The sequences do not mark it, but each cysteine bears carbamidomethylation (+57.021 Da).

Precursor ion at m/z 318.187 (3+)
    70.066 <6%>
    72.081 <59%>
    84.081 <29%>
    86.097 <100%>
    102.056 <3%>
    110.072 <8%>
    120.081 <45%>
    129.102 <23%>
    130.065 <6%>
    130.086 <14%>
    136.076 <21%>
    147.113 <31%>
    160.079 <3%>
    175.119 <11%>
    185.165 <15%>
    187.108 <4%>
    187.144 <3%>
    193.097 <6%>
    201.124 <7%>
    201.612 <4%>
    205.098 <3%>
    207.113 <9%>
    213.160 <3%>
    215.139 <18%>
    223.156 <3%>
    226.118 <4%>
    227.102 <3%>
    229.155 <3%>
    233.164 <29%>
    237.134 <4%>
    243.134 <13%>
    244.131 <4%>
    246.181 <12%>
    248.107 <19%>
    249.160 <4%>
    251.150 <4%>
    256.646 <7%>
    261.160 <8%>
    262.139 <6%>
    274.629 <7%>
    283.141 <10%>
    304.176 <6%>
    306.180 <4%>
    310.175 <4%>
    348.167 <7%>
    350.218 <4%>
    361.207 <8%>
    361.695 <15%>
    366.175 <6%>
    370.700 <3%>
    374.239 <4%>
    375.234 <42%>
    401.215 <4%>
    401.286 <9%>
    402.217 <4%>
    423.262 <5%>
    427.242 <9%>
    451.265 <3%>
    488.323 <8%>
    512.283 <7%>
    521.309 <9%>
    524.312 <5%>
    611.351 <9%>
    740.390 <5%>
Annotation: y1 147.11, y2 262.14, y4 512.28, y4(2+) 256.65, y5 611.35, y5(2+) 306.18, y6 740.39, y6(2+) 370.70, y7(2+) 427.24, b2 213.16, y1-H2O 129.10, y1-NH3 130.09, y2-H2O 244.13, y6-H2O(2+) 361.70, b4-H2O 423.26, a2 185.17, LE-CO internal 215.14, HI-CO internal 223.16, VH internal 237.13, LE internal 243.13, HI internal 251.15, EVH-H2O internal 348.17, VHI internal 350.22, EVH internal 366.18, immonium V 72.08, immonium K-NH3 84.08, immonium L/I 86.10, immonium E 102.06, immonium H 110.07
Potential peptides:
- VLEVHIDK (prob. 99%)
Modifications: none; Molecular formula: C43H73N11O13; Calculated mass: 951.5389 Da; Share of listed intensity explained: 56%; Cleavages seen: 6 of 7; Taxon: Psylliodes chrysocephalus

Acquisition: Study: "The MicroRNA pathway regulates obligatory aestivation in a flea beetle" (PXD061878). The sample was obtained from Psylliodes chrysocephalus. Proteins were digested with trypsin. MS/MS on Q Exactive, fragmentation by HCD.